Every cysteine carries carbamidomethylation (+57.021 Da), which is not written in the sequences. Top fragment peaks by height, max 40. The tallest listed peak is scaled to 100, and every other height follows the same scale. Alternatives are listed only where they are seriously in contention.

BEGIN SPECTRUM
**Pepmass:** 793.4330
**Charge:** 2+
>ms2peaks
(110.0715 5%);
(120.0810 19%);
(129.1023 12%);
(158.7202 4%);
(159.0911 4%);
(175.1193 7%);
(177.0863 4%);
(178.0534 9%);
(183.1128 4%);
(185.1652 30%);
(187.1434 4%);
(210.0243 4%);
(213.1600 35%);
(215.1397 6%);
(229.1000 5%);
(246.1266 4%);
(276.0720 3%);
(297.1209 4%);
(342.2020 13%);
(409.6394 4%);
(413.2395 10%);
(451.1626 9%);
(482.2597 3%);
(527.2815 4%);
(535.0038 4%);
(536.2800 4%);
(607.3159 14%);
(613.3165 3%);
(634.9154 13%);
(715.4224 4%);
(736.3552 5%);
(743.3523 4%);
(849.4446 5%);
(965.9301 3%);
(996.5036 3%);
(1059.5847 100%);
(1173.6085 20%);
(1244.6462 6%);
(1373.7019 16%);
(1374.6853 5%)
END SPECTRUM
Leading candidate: IVEANPLLEAFGNAK
P(correct): 99%
Monoisotopic mass: 1584.8512 Da
Intensity explained: 70%
Backbone bonds with an ion: 8 of 14
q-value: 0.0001
From protein: Unconventional myosin-VI (MYO6, Q9UM54)
Organism: Homo sapiens
Precursor neutral mass: 1584.851 Da
Residues whose order the peaks leave open: I1-V2, P6-L7, F11-K15
Peak annotations:
- Imm-F, 120.0810
- y1-H2O+, 129.1023
- a2+, 185.1652
- b2+, 213.1600
- b3+, 342.2020
- b4+, 413.2395
- b5+, 527.2815
- y5+, 536.2800
- y6+, 607.3159
- y7+, 736.3552
- y8+, 849.4446
- y10+, 1059.5847
- y11+, 1173.6085
- y12+, 1244.6462
- y13+, 1373.7019

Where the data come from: Organism of origin: Homo sapiens. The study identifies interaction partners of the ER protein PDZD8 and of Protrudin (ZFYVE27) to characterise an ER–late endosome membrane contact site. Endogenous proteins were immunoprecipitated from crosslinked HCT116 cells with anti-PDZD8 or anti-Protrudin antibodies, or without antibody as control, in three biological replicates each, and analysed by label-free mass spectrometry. DSP-crosslinked HCT116 lysates; antibody pull-down on protein G magnetic beads, on-column trypsin digestion, C18 StageTips; 50 cm PepMap column, 140 min gradient, Q Exactive Plus, data-dependent top-10 HCD; MaxQuant/Andromeda peak lists. Experimental condition: strain: HCT116; material: cells; treatment: DSP crosslinking; extract: immunoprecipitation, on-bead tryptic digest. Protein digestion was performed with trypsin. Spectrometer: Q Exactive Plus. These are deconvoluted peaks, so an ion of higher charge, the precursor included, can appear at its 1+ m/z.